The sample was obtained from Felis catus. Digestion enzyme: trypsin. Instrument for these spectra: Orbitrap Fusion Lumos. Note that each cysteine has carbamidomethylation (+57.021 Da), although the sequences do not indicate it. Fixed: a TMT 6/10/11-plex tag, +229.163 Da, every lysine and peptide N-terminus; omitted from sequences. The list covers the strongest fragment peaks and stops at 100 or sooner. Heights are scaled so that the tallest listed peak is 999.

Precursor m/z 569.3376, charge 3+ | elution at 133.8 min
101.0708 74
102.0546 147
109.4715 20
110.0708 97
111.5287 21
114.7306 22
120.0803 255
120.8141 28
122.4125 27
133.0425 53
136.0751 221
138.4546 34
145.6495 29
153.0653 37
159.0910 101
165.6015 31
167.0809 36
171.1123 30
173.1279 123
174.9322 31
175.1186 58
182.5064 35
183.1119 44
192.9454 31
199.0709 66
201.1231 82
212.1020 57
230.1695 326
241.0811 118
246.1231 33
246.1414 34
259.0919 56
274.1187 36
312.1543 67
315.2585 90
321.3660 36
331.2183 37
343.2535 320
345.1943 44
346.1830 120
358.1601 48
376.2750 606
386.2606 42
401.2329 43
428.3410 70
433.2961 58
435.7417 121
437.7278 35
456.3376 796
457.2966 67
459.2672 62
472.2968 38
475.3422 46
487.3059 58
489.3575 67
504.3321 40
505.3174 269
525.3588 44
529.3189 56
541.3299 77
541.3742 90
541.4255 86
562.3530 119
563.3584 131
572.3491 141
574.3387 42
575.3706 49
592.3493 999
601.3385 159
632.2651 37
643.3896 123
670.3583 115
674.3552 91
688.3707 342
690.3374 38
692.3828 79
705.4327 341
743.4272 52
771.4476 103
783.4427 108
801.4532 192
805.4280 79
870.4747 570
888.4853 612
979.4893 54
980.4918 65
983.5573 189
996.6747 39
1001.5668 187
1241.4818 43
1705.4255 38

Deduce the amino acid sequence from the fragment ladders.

In neutral form, the 3+ precursor at m/z 569.3376 has a mass of 1704.991 Da.

y ions read from the C-terminal end; the starting point is water plus a proton (19.018):
y1 376.2750: +357.2572 = K(+229.16)
y2 505.3174: +129.0424 = E
y3 592.3493: +87.0319 = S
y4 705.4327: +113.0834 = L/I
Interval from the last y ion to the full peptide (MH+): 1000.57 = an open gap

The b series is read from the N-terminus and starts from a proton (1.007):
b1 343.2535: +342.2462 = L/I with the terminal +229.16
b2 472.2968: +129.0433 = E
b3 601.3385: +129.0417 = E
b4 688.3707: +87.0322 = S
b5 801.4532: +113.0825 = L/I
b6 888.4853: +87.0321 = S
b7 1001.5668: +113.0815 = L/I

It matches LEESLSIISEK, which is 1704.992 Da by calculation. Telling L from I takes more than these masses.

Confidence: secure, 99%
Fragment annotation: 376.28 y1; 505.32 y2; 592.35 y3; 705.43 y4; 343.25 b1; 472.30 b2; 601.34 b3; 688.37 b4; 801.45 b5; 888.49 b6; 1001.57 b7; 487.31 y2-H2O; 574.34 y3-H2O; 670.36 b4-H2O; 783.44 b5-H2O; 870.47 b6-H2O; 983.56 b7-H2O; 315.26 a1; 173.13 int. SL-CO; 183.11 int. SL-H2O; 201.12 int. SL; 241.08 int. EE-H2O; 259.09 int. EE; 102.05 imm E; 230.17 intact tag